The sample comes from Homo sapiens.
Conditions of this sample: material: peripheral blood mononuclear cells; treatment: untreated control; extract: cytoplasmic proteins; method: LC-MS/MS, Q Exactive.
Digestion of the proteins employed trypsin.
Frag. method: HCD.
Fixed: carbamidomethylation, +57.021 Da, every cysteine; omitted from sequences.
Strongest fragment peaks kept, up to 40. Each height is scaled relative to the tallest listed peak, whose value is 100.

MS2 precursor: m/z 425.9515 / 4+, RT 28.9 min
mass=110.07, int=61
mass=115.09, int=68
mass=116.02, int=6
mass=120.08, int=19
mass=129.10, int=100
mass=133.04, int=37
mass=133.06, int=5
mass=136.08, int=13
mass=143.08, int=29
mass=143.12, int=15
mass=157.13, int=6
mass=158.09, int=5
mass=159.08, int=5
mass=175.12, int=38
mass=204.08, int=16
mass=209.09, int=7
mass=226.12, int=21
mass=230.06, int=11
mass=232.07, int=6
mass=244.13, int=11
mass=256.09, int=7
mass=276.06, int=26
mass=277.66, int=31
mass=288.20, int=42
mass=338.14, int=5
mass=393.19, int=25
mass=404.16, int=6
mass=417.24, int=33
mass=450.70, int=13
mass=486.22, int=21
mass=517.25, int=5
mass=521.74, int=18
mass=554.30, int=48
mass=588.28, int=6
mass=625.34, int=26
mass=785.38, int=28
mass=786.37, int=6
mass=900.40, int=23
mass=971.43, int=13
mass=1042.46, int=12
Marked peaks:
y_1: 175.12
y_2: 288.20
y_3: 417.24
y_4: 554.30
y_4++: 277.66
y_5: 625.34
y_6: 785.38
y_6++: 393.19
y_7: 900.40
y_7++: 450.70
y_8: 971.43
y_8++: 486.22
y_9: 1042.46
y_9++: 521.74
b_2: 143.08
y_1-NH3: 158.09
a_2: 115.09
int(AC-CO): 204.08
int(AC): 232.07
int(DK): 244.13
int(CD): 276.06
int(AHE): 338.14
int(CDK): 404.16
int(CDKL): 517.25
imm. H: 110.07
imm. C(cam): 133.04
Potential peptides: {"AACDKLAADCAHELR": 0.99}
Modified residues: only the fixed ones
Molecular formula: C68H113N23O24S2
Matched intensity: 74%
Protein: Dehydrogenase/reductase SDR family member 1 (DHRS1, Q96LJ7)
Position in protein: 168-182
Taxon: Homo sapiens
Precursor neutral mass: 1699.777 Da
Order taken from the database: C3-L6